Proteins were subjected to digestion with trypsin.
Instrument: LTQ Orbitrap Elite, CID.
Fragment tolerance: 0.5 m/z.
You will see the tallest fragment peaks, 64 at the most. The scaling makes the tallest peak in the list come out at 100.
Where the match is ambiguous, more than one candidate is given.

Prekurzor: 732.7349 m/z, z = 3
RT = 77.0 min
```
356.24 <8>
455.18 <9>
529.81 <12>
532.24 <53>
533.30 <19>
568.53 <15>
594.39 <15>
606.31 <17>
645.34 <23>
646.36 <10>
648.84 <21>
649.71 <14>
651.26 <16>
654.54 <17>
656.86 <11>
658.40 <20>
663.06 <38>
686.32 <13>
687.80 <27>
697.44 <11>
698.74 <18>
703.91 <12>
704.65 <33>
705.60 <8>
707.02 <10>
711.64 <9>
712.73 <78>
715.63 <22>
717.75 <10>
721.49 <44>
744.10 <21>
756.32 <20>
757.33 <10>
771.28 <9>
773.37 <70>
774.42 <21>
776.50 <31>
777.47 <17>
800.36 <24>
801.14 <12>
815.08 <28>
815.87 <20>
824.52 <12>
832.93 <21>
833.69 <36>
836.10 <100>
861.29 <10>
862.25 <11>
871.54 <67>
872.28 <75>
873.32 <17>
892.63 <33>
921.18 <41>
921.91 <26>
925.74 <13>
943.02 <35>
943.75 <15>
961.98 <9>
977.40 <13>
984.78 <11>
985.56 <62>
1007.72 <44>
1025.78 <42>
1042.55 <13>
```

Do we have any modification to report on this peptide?
None to report.

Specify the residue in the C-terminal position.
Lysine, written K.

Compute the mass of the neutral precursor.
2195.183 Da. Working: subtract the proton mass 1.00728 from the m/z, then multiply by 3.

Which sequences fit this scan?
{"LNQVLEEEQKLVQLGQAEK": 0.99}

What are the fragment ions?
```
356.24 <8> b3+
455.18 <9> b4+
529.81 <12> none
532.24 <53> y5+
533.30 <19> y5+ 13C
568.53 <15> none
594.39 <15> none
606.31 <17> b10++
645.34 <23> y6+
646.36 <10> y6+ 13C
648.84 <21> none
649.71 <14> none
651.26 <16> none
654.54 <17> none
656.86 <11> none
658.40 <20> none
663.06 <38> b11++
686.32 <13> y12++
687.80 <27> none
697.44 <11> b6+
698.74 <18> none
703.91 <12> none
704.65 <33> none
705.60 <8> none
707.02 <10> none
711.64 <9> none
712.73 <78> b12++
715.63 <22> none
717.75 <10> none
721.49 <44> none
744.10 <21> none
756.32 <20> y7-NH3+
757.33 <10> y7-NH3+ 13C
771.28 <9> none
773.37 <70> y7+
774.42 <21> y7+ 13C
776.50 <31> b13++
777.47 <17> none
800.36 <24> none
801.14 <12> none
815.08 <28> y14++
815.87 <20> none
824.52 <12> none
832.93 <21> b14++
833.69 <36> none
836.10 <100> none
861.29 <10> none
862.25 <11> none
871.54 <67> y15++
872.28 <75> y8+
873.32 <17> y8+ 13C
892.63 <33> none
921.18 <41> y16++
921.91 <26> none
925.74 <13> b16++
943.02 <35> none
943.75 <15> none
961.98 <9> none
977.40 <13> none
984.78 <11> none
985.56 <62> y9+
1007.72 <44> none
1025.78 <42> b18++
1042.55 <13> y18++
```

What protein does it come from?
Ubiquinone biosynthesis protein COQ9, mitochondrial (Coq9, Q8K1Z0), residues 152 to 170.

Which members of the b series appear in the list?
b3, b4, b6, b10, b11, b12, b13, b14, b16 and b18.

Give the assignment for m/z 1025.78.
The identity of the m/z 1025.78 peak is b18++: the first 18 residues (LNQVLEEEQKLVQLGQAE), charge 2+.

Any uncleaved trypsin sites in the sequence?
Missed sites: 1, after K10.